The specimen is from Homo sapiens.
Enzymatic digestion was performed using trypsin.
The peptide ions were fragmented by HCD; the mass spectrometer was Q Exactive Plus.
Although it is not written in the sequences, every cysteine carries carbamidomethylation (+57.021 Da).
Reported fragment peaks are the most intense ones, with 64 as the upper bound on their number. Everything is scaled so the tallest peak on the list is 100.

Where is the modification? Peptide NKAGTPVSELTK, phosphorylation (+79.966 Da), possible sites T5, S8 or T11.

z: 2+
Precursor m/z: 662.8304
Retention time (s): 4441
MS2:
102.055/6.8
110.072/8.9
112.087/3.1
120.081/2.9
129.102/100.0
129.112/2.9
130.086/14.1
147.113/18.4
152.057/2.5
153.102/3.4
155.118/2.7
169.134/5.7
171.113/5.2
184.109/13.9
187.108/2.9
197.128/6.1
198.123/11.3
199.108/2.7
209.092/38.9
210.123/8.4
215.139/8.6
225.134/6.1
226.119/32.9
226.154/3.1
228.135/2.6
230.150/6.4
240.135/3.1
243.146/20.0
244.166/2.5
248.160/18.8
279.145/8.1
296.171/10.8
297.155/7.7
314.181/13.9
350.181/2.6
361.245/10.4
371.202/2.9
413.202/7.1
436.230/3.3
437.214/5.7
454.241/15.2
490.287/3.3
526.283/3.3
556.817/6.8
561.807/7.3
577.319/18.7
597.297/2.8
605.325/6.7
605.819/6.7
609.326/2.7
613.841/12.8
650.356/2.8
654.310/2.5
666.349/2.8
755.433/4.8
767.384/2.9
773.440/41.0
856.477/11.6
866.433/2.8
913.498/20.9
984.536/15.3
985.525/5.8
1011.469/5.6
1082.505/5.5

T5 fits y5 at 577.319 and y7 at 773.440; the alternative, S8, fails to. For y2 at 248.160, y5 at 577.319 and y7 at 773.440, T5 gives a match and placement on T11 gives none. NKAGT(ph)PVSELTK, modified at T5.

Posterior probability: 99%
Annotated peaks:
102.06 → imm(E)
129.10 → y1-H2O
130.09 → y1-NH3
147.11 → y1
169.13 → int PV-CO
187.11 → int VS
197.13 → int PV
215.14 → int LT
225.13 → b2-H2O
226.12 → b2-NH3
230.15 → y2-H2O
243.15 → b2
248.16 → y2
296.17 → b3-H2O
297.16 → b3-NH3
314.18 → b3
361.25 → y3
371.20 → b4
413.20 → int PVSE
454.24 → b5-H3PO4
490.29 → y4
526.28 → int PVSEL
556.82 → y11-H3PO4²⁺
577.32 → y5
597.30 → y11-NH3²⁺
613.84 → precursor-H3PO4²⁺
650.36 → b7-H3PO4
654.31 → precursor-NH3²⁺
755.43 → y7-H2O
773.44 → y7
856.48 → y8-H3PO4
866.43 → b9-H3PO4
913.50 → y9-H3PO4
984.54 → y10-H3PO4
1011.47 → y9
1082.51 → y10